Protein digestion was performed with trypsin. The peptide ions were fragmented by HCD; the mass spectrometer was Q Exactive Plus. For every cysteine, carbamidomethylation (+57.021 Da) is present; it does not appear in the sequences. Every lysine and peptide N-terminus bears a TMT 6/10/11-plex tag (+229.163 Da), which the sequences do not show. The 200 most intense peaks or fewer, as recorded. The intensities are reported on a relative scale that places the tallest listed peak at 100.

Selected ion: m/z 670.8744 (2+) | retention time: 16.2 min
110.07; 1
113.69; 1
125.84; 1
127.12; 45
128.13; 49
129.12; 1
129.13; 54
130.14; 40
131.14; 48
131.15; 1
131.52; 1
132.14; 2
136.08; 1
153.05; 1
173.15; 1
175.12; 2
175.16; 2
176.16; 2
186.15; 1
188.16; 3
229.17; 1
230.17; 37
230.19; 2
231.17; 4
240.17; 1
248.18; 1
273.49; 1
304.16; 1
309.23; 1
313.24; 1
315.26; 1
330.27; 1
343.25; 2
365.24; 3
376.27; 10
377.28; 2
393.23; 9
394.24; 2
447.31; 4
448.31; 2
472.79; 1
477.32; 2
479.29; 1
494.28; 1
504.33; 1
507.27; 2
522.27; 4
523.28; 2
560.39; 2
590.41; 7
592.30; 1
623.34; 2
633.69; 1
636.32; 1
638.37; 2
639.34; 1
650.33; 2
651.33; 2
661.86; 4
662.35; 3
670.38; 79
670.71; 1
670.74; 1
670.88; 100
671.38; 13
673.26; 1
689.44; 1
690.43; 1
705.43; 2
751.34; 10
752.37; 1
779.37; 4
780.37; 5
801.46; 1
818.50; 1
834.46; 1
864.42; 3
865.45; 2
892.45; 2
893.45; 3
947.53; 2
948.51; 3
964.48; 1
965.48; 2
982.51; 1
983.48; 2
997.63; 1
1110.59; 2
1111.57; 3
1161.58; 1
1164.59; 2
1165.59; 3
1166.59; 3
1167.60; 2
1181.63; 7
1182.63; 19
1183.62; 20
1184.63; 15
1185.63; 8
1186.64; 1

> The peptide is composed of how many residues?
The peptide has 7 residues.

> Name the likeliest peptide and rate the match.
1. YNEDLTK | 0.99

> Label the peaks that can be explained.
reporter ion = 127.12, reporter ion = 128.13, reporter ion = 129.13, reporter ion = 130.14, reporter ion = 131.14, reporter ion = 131.15, reporter ion M+1 = 132.14, immonium Y = 136.08, cleaved tag = 230.17, cleaved tag M+1 = 231.17, a1 = 365.24, y1 = 376.27, y1 M+1 = 377.28, b1 = 393.23, b1 M+1 = 394.24, y2 = 477.32, a2 = 479.29, b2 = 507.27, y3 = 590.41, b3 = 636.32, prec++ = 670.88, prec++ M+1 = 671.38, y4 = 705.43, b4 = 751.34, b5 = 864.42, y6 = 948.51, b6 = 965.48

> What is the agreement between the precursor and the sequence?
Referenced to the computed m/z of 670.8767, the error is -3.5 ppm.

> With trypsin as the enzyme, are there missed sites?
None.